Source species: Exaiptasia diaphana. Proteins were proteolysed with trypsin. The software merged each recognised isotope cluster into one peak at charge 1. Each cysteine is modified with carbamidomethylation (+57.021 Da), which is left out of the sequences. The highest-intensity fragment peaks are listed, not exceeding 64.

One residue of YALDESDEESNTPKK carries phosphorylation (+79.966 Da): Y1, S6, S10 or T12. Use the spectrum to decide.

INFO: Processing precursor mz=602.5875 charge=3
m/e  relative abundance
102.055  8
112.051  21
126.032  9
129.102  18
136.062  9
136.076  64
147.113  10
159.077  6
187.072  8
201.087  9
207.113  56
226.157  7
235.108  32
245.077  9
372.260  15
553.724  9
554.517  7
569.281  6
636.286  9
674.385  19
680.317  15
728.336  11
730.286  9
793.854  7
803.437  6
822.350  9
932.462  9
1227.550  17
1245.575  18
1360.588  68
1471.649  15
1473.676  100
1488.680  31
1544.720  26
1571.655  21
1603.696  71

The site is S6, and the peptide is written YALDES(ph)DEESNTPKK. The ions y6 at 674.385, y7 at 803.437 and y8 at 932.462 fit S6 and not S10. ion(s): b2 at 235.108 and y13 at 1571.655 | fits: S6 | does not fit: Y1. Ion(s) y6 at 674.385, y7 at 803.437 and y8 at 932.462: match for S6, no match for T12.

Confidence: confident
Peak identities: 1473.676 = y13-H3PO4, 1360.588 = y12-H3PO4, 136.076 = immonium Y, 207.113 = a2, 235.108 = b2, 1544.720 = y14-H3PO4, 1571.655 = y13, 674.385 = y6, 129.102 = y1-H2O, 1245.575 = y11-H3PO4, 372.260 = y3, 147.113 = y1, 932.462 = y8, 245.077 = int(DE), 102.055 = immonium E, 226.157 = int(PK), 803.437 = y7